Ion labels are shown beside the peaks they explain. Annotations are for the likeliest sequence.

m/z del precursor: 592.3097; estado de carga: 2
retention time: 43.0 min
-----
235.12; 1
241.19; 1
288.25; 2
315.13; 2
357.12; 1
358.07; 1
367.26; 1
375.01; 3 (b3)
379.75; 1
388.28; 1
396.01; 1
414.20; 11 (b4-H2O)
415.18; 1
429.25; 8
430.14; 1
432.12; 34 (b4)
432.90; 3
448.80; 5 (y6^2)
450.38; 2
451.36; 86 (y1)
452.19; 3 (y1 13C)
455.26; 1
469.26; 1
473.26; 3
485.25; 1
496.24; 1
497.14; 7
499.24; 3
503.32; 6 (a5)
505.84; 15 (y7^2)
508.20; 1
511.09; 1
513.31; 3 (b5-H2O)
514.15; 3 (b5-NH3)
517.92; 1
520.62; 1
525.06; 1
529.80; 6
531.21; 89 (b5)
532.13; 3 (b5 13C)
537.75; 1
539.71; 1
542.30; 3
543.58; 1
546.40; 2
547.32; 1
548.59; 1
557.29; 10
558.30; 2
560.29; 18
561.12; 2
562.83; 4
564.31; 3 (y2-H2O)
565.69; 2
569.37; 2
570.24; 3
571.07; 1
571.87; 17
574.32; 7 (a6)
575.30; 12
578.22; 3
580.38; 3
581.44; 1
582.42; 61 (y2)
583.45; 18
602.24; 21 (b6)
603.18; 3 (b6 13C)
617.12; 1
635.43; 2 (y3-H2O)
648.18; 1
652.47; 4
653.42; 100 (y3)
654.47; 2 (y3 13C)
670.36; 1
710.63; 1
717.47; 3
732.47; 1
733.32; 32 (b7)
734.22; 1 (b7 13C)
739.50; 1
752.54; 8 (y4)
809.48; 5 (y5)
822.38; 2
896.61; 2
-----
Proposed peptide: (+42.01)-MNSGVAMK(+304.21)
Confidence: 99%
Mods: acetylation on the N-terminus and a TMTpro tag on K8
Formula: C43[13C]7H87N11[15N]2O15S2
Precursor error: -1.1 ppm
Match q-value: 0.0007
From protein: Colorectal mutant cancer protein (MCC, P23508)
Location: 1-8
Protein's organism: Homo sapiens
Order not shown by the fragments: none

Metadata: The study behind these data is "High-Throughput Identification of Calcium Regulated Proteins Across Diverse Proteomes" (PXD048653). Sampled organism(s): Homo sapiens. Conditions of this sample: strain: HEK293T; material: cell lysate, soluble fraction after heating; treatment: thermal gradient 42-62 °C (PISA); fraction: 2. Digestion was done with trypsin. How were the spectra acquired? On Orbitrap Eclipse, using CID. Fragment masses are of low resolution, good to about 0.5 m/z.